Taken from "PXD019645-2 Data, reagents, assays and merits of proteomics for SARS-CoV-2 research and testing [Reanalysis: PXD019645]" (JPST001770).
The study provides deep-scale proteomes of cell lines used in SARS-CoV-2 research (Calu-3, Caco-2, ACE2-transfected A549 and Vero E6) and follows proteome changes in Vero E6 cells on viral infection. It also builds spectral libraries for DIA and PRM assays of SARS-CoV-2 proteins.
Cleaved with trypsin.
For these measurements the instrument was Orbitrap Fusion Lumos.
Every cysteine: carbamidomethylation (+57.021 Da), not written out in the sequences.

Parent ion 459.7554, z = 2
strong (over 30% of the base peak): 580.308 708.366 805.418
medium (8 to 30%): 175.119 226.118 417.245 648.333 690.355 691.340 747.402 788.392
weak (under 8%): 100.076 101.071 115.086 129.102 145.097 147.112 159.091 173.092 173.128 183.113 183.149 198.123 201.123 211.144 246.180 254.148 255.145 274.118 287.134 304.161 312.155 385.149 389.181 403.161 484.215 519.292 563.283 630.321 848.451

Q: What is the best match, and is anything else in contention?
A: LPQYLER (confident)

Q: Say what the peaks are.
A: 101.071: immonium Q, 175.119: y1, 183.149: a2, 198.123: int PQ-CO, 211.144: b2, 226.118: int PQ, 287.134: y2-NH3, 304.161: y2, 389.181: int PQY, 417.245: y3, 563.283: y4-NH3, 580.308: y4, 690.355: y5-H2O, 691.340: y5-NH3, 708.366: y5, 788.392: y6-NH3, 805.418: y6

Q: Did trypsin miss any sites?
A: Count: 0.

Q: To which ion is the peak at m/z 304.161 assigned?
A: m/z 304.161 is assigned as y2, that is, the last 2 residues (ER), charge 1+.

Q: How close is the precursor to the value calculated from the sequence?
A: Referenced to the computed m/z of 459.7558, the error is -0.9 ppm.

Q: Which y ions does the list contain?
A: y1, y2, y3, y4, y5 and y6.